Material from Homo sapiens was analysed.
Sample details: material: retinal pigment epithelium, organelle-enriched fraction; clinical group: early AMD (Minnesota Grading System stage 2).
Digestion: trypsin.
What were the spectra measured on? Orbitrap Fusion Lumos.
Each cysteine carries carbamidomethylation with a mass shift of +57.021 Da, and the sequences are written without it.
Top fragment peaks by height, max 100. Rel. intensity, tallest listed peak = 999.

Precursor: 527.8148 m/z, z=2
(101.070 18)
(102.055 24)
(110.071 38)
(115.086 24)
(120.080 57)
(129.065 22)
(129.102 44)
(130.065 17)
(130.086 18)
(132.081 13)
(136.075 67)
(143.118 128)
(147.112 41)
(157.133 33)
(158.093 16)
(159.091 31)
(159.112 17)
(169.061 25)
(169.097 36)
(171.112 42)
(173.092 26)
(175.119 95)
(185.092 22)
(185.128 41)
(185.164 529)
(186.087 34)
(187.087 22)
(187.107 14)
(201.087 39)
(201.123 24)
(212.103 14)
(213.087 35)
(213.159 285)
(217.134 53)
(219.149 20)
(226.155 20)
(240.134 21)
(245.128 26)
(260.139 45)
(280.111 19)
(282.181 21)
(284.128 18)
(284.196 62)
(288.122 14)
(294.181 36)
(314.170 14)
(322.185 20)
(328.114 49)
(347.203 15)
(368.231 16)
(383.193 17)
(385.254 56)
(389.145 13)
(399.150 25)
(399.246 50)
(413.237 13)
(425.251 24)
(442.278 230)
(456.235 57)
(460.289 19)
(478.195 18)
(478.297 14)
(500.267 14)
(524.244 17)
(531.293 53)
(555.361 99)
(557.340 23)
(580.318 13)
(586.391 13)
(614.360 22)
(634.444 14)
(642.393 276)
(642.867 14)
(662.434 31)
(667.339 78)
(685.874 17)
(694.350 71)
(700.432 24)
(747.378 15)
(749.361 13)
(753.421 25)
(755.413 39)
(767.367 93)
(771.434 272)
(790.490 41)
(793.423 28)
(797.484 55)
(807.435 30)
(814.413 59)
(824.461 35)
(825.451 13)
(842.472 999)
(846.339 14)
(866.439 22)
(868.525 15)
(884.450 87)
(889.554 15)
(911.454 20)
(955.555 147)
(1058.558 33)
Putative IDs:
1. VLAESLGPLR, confident
Modified residues: none
Calculated monoisotopic mass: 1053.6182 Da
Precursor error: -3.0 ppm
Intensity explained: 62%
Backbone bonds with an ion: 8 of 9
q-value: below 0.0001
Protein's organism: Homo sapiens
Precursor neutral mass: 1053.615 Da
Assigned peaks:
102.055  E immonium
143.118  int(LG-CO)
157.133  int(LA-CO)
158.093  y1-NH3
171.112  int(LG)
173.092  int(AE-CO)
175.119  y1
185.128  int(LA)
185.164  a2
201.087  int(AE)
201.123  int(SL)
213.159  b2
284.196  b3
314.170  int(LAE)
368.231  y3-NH3
385.254  y3
413.237  b4
425.251  y4-NH3
442.278  y4
500.267  b5
555.361  y5
642.393  y6
753.421  y7-H2O
771.434  y7
824.461  y8-H2O
825.451  y8-NH3
842.472  y8
955.555  y9
Apparently also in the isolation window: GQLPKPFAEGPLATR [z=3] - b2 186.087, y3 347.203, y4 460.289, y5 557.340, y6 614.360, y10 1058.558